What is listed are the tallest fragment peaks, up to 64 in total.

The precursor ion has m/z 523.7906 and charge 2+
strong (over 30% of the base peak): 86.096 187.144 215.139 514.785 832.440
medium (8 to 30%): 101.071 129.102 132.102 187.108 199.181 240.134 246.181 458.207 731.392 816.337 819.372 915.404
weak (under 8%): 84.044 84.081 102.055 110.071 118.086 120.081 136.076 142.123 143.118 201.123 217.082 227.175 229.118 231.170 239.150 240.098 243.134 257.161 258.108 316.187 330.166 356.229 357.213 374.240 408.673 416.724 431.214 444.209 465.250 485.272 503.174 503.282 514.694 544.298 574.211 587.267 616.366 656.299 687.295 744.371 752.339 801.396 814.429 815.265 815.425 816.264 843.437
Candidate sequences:
#1 TLTDIEQKV (99%)
Mods: none
Chemical formula: C45H79N11O17
Calculated monoisotopic mass: 1045.5655 Da
Mass error: +1.1 ppm
Explained intensity: 66%
Bonds covered: 7 of 8
Protein: E3 ubiquitin-protein ligase TRIM62 (TRIM62, Q9BVG3)
Location: 207-215
Protein's organism: Homo sapiens
Precursor neutral mass: 1045.567 Da
Order not fixed by the main ion series: T1-L2
Fragment matches: 84.04 (E-H2O immonium); 84.08 (K-NH3 immonium); 86.10 (L/I immonium); 101.07 (Q immonium); 102.06 (E immonium); 118.09 (y1+); 187.14 (a2+); 201.12 (internal DI-CO); 215.14 (b2+); 217.08 (internal TD); 229.12 (internal DI); 240.10 (internal EQ-H2O); 243.13 (internal IE); 246.18 (y2+); 257.16 (internal QK); 258.11 (internal EQ); 316.19 (b3+); 330.17 (internal LTD); 356.23 (y3-H2O+); 357.21 (y3-NH3+); 374.24 (y3+); 416.72 (y7++); 431.21 (b4+); 465.25 (b8++); 485.27 (y4-H2O+); 503.28 (y4+); 514.79 (precursor-H2O++); 544.30 (b5+); 616.37 (y5+); 731.39 (y6+); 801.40 (b7+); 814.43 (y7-H2O+); 832.44 (y7+)

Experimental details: Sample source (organism): Homo sapiens. The sample: run type: fraction series; strain: SK-N-MC expressing HLA-A*02:01; material: cells; health: Ewing sarcoma; treatment: interferon gamma; dose: 100 IU/mL; time: 24 h; extract: HLA class I peptides (bb7.2 immunoprecipitation); fraction: 6. Peptides analyzed as is, no protease digest. The instrument in this experiment was Orbitrap Fusion; ions were fragmented by HCD.